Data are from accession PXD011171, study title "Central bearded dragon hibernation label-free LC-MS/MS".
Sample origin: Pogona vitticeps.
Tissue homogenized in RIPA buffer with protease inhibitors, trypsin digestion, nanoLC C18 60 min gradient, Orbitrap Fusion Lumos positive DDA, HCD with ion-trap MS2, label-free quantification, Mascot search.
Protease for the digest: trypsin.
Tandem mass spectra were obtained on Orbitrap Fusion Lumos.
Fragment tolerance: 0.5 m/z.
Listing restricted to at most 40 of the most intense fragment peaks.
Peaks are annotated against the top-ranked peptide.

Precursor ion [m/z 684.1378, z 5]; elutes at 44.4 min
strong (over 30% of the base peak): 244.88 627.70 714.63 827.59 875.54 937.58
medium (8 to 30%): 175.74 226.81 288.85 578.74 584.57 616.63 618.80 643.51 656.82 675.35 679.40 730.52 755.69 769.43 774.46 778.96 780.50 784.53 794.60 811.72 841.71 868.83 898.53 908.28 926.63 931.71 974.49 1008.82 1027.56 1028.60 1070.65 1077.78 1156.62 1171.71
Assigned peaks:
643.51 y6
714.63 y7
827.59 y8
926.63 y9
1070.65 y11
1171.71 y12
1077.78 y21^2+
841.71 y25^3+
875.54 y26^3+
908.28 y27^3+
937.58 y28^3+
780.50 b16^2+
Shortlist:
1) SSMSSQSVTSGHSPAKNDLESKTGSVIADGNIPK	highly likely, 90%
PTMs: none; Molecular formula: C140H234N42O55S; Mass error: +0.0 ppm; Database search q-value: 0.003; Protein's organism: Pogona vitticeps; Measured neutral mass: 3415.653 Da